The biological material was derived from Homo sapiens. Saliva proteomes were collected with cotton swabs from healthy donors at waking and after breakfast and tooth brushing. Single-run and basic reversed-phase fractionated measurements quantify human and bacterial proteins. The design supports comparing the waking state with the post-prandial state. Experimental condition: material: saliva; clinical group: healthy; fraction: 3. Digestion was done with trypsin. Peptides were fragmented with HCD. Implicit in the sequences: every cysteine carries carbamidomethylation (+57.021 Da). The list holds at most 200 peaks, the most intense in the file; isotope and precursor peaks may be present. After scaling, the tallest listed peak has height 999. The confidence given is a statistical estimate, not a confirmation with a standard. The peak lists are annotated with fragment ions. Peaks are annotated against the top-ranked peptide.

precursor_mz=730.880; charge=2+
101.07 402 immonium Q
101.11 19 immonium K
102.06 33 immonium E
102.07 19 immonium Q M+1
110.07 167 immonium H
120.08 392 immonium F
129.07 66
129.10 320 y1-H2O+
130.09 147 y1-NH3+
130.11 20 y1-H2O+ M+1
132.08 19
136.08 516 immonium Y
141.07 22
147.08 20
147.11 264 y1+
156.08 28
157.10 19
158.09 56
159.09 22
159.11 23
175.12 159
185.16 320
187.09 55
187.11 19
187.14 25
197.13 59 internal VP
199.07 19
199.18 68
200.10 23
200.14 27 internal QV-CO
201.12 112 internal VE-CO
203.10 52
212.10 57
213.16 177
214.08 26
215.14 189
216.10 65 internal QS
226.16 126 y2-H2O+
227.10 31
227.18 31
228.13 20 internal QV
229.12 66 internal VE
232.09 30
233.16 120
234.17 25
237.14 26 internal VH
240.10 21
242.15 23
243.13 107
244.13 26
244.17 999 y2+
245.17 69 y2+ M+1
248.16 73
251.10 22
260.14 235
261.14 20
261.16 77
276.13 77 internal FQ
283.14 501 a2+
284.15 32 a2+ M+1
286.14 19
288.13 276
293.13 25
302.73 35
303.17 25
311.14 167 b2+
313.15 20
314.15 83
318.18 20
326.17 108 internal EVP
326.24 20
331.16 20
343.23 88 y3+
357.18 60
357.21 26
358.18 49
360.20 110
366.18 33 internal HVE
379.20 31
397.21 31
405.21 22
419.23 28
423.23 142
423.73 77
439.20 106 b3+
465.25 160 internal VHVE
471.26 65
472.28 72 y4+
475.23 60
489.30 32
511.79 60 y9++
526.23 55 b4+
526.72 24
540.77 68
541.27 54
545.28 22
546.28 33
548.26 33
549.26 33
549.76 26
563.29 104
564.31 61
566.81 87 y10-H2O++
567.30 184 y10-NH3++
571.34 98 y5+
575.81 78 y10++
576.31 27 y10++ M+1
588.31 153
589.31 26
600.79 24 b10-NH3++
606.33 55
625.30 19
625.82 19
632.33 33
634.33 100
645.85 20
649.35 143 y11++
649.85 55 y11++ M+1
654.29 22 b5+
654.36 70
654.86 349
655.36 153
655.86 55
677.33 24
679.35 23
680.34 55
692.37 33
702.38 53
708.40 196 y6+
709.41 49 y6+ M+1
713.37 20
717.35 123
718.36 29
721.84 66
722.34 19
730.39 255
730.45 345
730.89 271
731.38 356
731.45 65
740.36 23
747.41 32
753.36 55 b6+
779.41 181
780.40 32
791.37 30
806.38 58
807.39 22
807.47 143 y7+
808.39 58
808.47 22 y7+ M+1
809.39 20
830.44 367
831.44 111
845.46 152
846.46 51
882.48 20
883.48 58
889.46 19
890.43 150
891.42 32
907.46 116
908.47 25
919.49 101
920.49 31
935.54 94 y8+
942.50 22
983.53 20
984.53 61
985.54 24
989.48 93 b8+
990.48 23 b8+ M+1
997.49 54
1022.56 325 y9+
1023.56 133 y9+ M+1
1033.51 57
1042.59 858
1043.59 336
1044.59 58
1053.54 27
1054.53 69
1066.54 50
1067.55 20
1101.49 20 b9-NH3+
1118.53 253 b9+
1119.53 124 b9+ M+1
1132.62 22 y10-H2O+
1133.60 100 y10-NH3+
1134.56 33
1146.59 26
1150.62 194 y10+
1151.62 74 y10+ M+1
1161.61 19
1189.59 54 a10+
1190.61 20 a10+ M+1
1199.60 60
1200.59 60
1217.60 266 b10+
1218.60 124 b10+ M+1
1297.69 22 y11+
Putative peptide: YFQSQVHVEVPK [near certain]
Monoisotopic mass: 1459.7460 Da
Protein: Cytosolic phospholipase A2 epsilon (PLA2G4E, Q3MJ16)
Species: Homo sapiens